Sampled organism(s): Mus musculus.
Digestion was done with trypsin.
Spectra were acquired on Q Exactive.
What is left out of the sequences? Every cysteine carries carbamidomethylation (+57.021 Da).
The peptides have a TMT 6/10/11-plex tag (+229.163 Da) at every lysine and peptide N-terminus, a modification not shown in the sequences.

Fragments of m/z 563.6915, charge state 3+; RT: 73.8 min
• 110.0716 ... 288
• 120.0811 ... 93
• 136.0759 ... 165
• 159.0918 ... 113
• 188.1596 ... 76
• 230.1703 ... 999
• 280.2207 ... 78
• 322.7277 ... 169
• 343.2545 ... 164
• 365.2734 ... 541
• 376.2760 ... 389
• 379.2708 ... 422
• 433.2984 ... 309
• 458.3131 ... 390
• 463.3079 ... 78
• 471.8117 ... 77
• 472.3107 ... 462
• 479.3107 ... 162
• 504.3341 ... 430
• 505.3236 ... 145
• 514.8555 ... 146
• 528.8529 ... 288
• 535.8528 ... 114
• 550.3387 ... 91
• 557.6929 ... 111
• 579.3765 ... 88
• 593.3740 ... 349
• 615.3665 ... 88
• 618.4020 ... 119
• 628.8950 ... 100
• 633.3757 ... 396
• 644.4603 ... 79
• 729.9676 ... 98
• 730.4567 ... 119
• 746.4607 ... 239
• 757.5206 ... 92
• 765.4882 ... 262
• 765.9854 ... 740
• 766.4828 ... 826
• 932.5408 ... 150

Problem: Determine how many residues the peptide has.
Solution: 9 residues in total.

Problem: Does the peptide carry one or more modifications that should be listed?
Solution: None.

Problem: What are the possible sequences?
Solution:
1) KGIWLEAGK, probability 99%

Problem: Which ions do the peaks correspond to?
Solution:
m/z 230.1703: whole tag
m/z 472.3107: b4++
m/z 504.3341: y3
m/z 379.2708: b3++
m/z 633.3757: y4
m/z 376.2760: y1
m/z 593.3740: b6++
m/z 433.2984: y2
m/z 528.8529: b5++
m/z 746.4607: y5
m/z 322.7277: b2++
m/z 932.5408: y6
m/z 159.0918: imm. W
m/z 557.6929: p-H2O+++
m/z 628.8950: b7++
m/z 615.3665: y4-H2O
m/z 463.3079: b4-H2O++

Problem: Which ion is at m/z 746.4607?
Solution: m/z 746.4607 is assigned as y5, that is, the last 5 residues (LEAGK), charge 1+.

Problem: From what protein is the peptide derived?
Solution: Talin-1 (Tln1, P26039), residues 58 to 66.